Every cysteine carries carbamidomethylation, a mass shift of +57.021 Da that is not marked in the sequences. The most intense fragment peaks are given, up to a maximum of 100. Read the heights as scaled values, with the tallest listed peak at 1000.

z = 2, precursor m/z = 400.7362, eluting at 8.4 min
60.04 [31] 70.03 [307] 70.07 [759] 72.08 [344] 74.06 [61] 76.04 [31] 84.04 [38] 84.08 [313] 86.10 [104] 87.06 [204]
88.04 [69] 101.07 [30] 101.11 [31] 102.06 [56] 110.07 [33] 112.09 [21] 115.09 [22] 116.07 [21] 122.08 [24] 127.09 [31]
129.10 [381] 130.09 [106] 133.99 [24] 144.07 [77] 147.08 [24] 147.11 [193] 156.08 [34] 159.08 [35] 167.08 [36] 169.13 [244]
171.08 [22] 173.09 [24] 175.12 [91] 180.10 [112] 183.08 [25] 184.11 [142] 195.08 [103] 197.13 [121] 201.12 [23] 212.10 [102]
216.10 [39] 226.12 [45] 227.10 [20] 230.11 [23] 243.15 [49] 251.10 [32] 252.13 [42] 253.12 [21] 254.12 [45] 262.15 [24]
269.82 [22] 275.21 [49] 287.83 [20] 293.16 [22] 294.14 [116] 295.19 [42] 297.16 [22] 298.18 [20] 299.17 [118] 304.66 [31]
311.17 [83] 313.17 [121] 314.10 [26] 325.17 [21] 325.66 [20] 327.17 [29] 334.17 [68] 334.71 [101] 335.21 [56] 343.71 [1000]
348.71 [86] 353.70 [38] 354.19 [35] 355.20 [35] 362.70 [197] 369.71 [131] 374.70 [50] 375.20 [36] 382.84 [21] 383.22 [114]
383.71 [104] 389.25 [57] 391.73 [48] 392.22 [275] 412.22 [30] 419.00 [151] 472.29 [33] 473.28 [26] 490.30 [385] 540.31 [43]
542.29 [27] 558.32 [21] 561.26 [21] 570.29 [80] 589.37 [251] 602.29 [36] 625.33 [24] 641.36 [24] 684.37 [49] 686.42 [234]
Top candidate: NPVTNKK
How sure: 99%
PTMs: none
Calculated mass: 799.4552 Da
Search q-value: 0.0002
Observed mass: 799.458 Da
Order taken from the database: none
Fragment annotation:
70.07  Imm-P
72.08  Imm-V
74.06  Imm-T
84.08  Imm-K-NH3
87.06  a1
101.11  Imm-K
129.10  y1-H2O
130.09  y1-NH3
147.11  y1
169.13  int(PV-CO)
184.11  a2
195.08  b2-NH3
197.13  int(PV)
201.12  int(VT)
212.10  b2
216.10  int(TN)
243.15  int(NK)
275.21  y2
293.16  b3-H2O
294.14  b3-NH3
295.19  y5 2+
298.18  int(PVT)
311.17  b3
334.71  y6-H2O 2+
343.71  y6 2+
389.25  y3
391.73  prec-H2O 2+
392.22  prec-NH3 2+
412.22  b4
472.29  y4-H2O
473.28  y4-NH3
490.30  y4
540.31  int(PVTNK)
589.37  y5
686.42  y6

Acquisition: The sample was taken from Homo sapiens. RNA pull-down with streptavidin magnetic beads; eluted proteins were run on SDS-PAGE and Coomassie stained, then in-gel digested with trypsin and desalted on C18; analysed by nanoLC-MS/MS (60 min gradient, C18) on a Q Exactive HF-X with DDA in positive mode. Recorded for this sample: treatment: bait: biotinylated LINC00955 RNA probe. Cleavage enzyme: trypsin. Fragmentation used: HCD.